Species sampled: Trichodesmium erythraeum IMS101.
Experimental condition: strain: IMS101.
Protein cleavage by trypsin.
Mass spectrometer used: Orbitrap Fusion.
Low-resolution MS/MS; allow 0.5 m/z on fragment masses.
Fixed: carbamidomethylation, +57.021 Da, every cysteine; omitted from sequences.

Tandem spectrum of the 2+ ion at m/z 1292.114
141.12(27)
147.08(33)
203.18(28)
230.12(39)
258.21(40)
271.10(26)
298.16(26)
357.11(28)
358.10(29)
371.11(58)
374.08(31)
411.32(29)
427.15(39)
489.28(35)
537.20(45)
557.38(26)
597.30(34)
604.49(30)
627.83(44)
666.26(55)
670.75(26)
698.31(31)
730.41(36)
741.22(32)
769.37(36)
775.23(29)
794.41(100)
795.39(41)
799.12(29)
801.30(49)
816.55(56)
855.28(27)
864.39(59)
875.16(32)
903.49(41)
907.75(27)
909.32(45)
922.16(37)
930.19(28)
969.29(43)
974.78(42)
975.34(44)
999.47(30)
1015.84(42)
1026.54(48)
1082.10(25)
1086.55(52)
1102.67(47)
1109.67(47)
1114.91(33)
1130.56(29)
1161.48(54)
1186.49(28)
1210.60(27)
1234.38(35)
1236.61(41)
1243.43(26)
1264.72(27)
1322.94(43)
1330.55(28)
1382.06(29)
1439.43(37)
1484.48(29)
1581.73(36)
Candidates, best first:
* MVSGIVDNWSQDQSEIKEWGFK, 90%
Modified residues: none
Elemental formula: C115H171N29O37S
Calculated mass: 2582.2111 Da
Protein: MscS Mechanosensitive ion channel (Tery_4761, Q10VK9)
Protein's organism: Trichodesmium erythraeum
Precursor neutral mass: 2582.213 Da
Order not fixed by the main ion series: M1-N8, S10-E15, W19-F21
Fragment ions: y1 147.08; a2 203.18; b4-18 357.11; b4-17 358.10; y4 537.20; y5 666.26; y6 794.41; y6 13C 795.39; b8-17 799.12; b8 816.55; y7 907.75; y13 1581.73